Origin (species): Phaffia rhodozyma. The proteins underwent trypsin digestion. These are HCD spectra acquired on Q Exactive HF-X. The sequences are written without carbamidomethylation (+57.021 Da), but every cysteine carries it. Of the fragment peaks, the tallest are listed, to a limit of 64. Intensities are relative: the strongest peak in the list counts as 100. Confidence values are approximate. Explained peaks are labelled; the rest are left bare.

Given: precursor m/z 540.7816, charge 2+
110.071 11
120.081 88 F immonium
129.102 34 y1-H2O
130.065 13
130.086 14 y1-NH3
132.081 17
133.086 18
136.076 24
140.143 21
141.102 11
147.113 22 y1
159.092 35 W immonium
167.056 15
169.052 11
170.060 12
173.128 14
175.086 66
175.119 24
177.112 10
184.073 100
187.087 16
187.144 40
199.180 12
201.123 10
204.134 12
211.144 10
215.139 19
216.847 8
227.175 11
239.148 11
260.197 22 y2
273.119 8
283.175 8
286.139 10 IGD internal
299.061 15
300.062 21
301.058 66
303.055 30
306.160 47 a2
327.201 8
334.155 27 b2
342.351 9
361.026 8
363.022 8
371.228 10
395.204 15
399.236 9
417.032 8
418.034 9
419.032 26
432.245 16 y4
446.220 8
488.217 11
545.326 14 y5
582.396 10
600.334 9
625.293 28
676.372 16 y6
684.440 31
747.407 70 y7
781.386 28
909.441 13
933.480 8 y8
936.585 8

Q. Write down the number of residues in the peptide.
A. 9 amino acid residues.

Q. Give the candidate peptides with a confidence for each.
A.
- FWAMIGDIK [very high, 99%]

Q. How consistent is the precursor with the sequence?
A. Expected m/z 540.7810; deviation +1.2 ppm.

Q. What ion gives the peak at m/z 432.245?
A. m/z 432.245 = y4; the last 4 residues (GDIK), charge 1+.

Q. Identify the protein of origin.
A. Molecular chaperone (DnaJ superfamily) (A0A0F7SMA8), residues 563 to 571.